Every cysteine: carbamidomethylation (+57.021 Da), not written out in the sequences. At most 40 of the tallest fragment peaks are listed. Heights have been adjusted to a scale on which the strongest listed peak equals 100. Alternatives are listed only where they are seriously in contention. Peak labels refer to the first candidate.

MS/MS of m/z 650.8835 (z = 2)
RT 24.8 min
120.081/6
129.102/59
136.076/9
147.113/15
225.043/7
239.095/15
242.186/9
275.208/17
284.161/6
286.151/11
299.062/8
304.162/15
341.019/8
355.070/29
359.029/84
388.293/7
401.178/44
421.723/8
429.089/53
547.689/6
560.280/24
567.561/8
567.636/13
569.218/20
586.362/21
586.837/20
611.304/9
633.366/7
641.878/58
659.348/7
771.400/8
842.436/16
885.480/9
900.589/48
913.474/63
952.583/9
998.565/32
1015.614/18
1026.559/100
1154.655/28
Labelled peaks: y1 +K 147.113; y2 +K 275.208; y3 +L 388.293; y9 900.589; y10 +N(deam) 1015.614; y11^2 +R 586.362; b2 +ER 286.151; b3 +N(deam) 401.178; b7 771.400; b8 +A 842.436; b8^2 421.723; b9 +A 913.474; b10 +L 1026.559; b11 +K 1154.655; y1-H2O 129.102; a9 885.480; a10 998.565; precursor-H2O^2 641.878; int(LK) 242.186
Ranking:
- ERN(deam)GLSLAALKK	99%
Modifications: deamidation on N3 | Elemental formula: C56H101N17O18 | Theoretical neutral mass: 1299.7510 Da | Share of listed intensity explained: 61% | Species: Homo sapiens | Residues whose order the peaks leave open: G4-L7

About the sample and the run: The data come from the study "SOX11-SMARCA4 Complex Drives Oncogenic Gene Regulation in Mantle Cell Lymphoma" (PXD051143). The origin of the sample is Homo sapiens. Experimental condition: strain: JVM2; material: nuclear protein extract; genotype: BioID2 only (control); treatment: doxycycline 0.1 ug/mL and biotin 50 uM; time: 24 h; extract: streptavidin pull-down of biotinylated proteins. Digestion enzyme: trypsin. Fragmentation was carried out by HCD, with Orbitrap Fusion Lumos as the instrument.